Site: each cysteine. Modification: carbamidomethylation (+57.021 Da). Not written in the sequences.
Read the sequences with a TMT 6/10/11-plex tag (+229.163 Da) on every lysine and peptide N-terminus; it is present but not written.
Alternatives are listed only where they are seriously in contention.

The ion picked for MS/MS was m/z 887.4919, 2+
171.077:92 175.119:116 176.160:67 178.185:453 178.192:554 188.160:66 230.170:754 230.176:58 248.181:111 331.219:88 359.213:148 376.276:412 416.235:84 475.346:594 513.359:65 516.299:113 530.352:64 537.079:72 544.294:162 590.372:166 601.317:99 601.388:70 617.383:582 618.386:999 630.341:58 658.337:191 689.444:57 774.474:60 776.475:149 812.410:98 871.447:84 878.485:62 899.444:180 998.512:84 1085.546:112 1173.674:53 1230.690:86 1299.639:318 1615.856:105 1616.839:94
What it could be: {"EGQGGPGSVSVDVK": "secure"}
Mods: only the fixed ones | Molecular formula: C70[13C]8H130N18[15N]2O26 | Calculated monoisotopic mass: 1772.9674 Da | From protein: Synemin (SYNM, O15061) | Residues: 974-987 | Neutral mass: 1772.969 Da
Assignments: 230.170: whole tag, 331.219: a1, 359.213: b1, 376.276: y1, 416.235: b2, 475.346: y2, 516.299: a3, 544.294: b3, 590.372: y3, 601.317: b4, 630.341: a5, 658.337: b5, 689.444: y4, 776.475: y5, 812.410: b7, 871.447: a8, 878.485: prec-H2O 2+, 899.444: b8, 998.512: b9, 1085.546: b10, 1173.674: y10, 1230.690: y11, 1299.639: b12

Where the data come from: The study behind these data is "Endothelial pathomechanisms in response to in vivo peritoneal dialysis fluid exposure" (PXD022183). Biological source: Homo sapiens. The digestion used trypsin. The instrument was Q Exactive, and the fragmentation method was HCD.